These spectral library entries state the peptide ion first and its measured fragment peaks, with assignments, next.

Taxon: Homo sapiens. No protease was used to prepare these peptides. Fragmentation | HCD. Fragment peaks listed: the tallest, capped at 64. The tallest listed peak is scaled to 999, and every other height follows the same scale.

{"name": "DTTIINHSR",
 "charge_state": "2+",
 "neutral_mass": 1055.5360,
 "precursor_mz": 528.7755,
 "m_z": [129.102,144.066,147.113,169.134,175.118,178.265,185.091,187.144,189.087,199.071,202.082,215.139,216.990,217.082,252.108,254.113,262.151,272.124,274.103,275.211,282.108,300.119,313.671,318.130,339.241,356.190,367.197,370.214,371.939,378.204,385.206,395.193,399.207,403.220,411.733,413.204,420.737,431.213,453.250,465.705,471.264,474.709,485.343,496.227,506.725,510.764,513.253,519.768,519.844,608.326,609.315,626.337,711.377,722.386,727.469,739.421,741.387,806.436,823.438,826.534,827.548,840.469,855.483,927.581],
 "abundance": [140,85,36,23,64,50,21,110,183,94,55,56,29,123,21,39,67,25,21,29,149,463,66,85,26,26,25,135,22,35,30,30,110,25,95,125,165,67,23,31,43,60,34,55,32,29,444,41,29,22,57,999,57,21,22,348,60,22,25,40,22,365,26,70],
 "annotation": ["","","","","y1","","","internal TI-CO","a2","b2-H2O","","internal TI","","b2","internal NH","","y2","","","","","b3-H2O","y5²⁺","b3","","","","y6²⁺","","","","","y3","a4","y7-H2O²⁺","b4-H2O","y7²⁺","b4","","","y8²⁺","","","y4-NH3","","","y4","precursor-H2O²⁺","","y5-H2O","y5-NH3","y5","","","","y6","","","y7-NH3","","","y7","",""]}
Probability correct: 0.99

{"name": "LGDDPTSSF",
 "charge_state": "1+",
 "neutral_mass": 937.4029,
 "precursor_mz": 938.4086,
 "m_z": [116.070,117.846,124.959,136.075,166.086,171.076,171.113,175.072,178.267,181.097,183.112,197.130,199.107,201.123,213.086,216.097,216.134,250.117,253.119,268.097,268.128,277.479,286.141,288.083,289.113,296.125,314.134,320.248,322.139,337.152,340.151,343.161,345.106,355.162,373.173,383.156,385.136,401.167,418.206,453.161,458.190,468.176,470.188,486.187,488.200,498.218,502.229,520.245,538.250,581.253,599.263,660.247,664.457,668.294,671.752,686.294,737.314,755.315,773.330,902.392,906.050,908.149,915.209],
 "abundance": [42,30,33,168,78,109,357,71,393,285,76,73,451,82,103,93,81,185,168,88,421,72,320,134,60,82,213,84,85,136,149,87,92,291,209,192,110,835,77,71,107,120,117,146,99,273,142,169,999,165,231,130,79,109,75,132,97,94,105,77,72,72,70],
 "annotation": ["","","","","y1","","b2","internal SS","","internal PT-H2O","","","internal PT","","internal DP","","","","y2","","","","b3","internal GDD","","internal DPT-H2O","internal DPT","","y3-H2O","","y3","","","","a4","b4-H2O","internal GDDP","b4","","","","","","","","b5","","y5-H2O","y5","b6-H2O","b6","","","b7-H2O","","b7","","b8-H2O","b8","","","",""]}
Probability correct: 0.99